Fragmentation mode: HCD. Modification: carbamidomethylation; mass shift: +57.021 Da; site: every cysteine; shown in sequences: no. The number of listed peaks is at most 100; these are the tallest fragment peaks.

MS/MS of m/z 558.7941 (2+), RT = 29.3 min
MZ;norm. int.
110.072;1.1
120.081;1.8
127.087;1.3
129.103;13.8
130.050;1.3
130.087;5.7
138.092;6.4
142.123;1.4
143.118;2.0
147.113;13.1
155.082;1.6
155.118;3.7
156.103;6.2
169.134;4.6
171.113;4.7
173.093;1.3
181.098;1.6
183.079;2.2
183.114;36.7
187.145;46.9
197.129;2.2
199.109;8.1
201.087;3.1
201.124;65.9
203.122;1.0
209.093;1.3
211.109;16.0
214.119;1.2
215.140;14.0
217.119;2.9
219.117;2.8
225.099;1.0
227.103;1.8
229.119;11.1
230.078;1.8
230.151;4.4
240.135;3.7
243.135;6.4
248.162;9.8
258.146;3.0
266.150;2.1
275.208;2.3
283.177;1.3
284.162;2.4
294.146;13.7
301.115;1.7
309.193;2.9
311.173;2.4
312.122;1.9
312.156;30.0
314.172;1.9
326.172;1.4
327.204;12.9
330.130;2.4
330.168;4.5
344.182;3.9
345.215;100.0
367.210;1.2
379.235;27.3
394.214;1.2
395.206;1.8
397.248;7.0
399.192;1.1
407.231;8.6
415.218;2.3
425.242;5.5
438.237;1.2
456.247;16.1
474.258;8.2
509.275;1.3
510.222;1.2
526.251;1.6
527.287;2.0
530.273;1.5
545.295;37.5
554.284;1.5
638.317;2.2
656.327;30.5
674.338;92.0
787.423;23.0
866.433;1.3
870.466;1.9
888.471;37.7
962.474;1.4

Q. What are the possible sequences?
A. Q(deam)VTIEAEPTK
Chance of being right: 99%

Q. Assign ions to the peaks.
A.
y1: 147.113
y2: 248.162
y3: 345.215
y4: 474.258
y5: 545.295
y6: 674.338
y7: 787.423
y7++: 394.214
y8: 888.471
b2: 229.119
b3: 330.168
y1-H2O: 129.103
y1-NH3: 130.087
y2-H2O: 230.151
y3-H2O: 327.204
y4-H2O: 456.247
y5-H2O: 527.287
y6-H2O: 656.327
y8-H2O: 870.466
b2-H2O: 211.109
b3-H2O: 312.156
b4-H2O: 425.242
b5-H2O: 554.284
a2: 201.124
internal PT-CO: 171.113
internal EA-CO: 173.093
internal PT-H2O: 181.098
internal EA-H2O: 183.079
internal TI-CO: 187.145
internal TI-H2O: 197.129
internal PT: 199.109
internal EA: 201.087
internal EP-H2O: 209.093
internal TI: 215.140
internal EP: 227.103
internal IE: 243.135
internal EAE-H2O: 312.122
internal IEA: 314.172
internal TIE-H2O: 326.172
internal EAE: 330.130
internal TIE: 344.182
internal AEPT: 399.192
internal TIEA: 415.218

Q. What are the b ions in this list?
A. b2 and b3.

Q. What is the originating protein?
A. Pregnancy-specific beta-1-glycoprotein 1 (PSG1, P11464), residues 35 to 44; it is shared, with other genes numbering 1.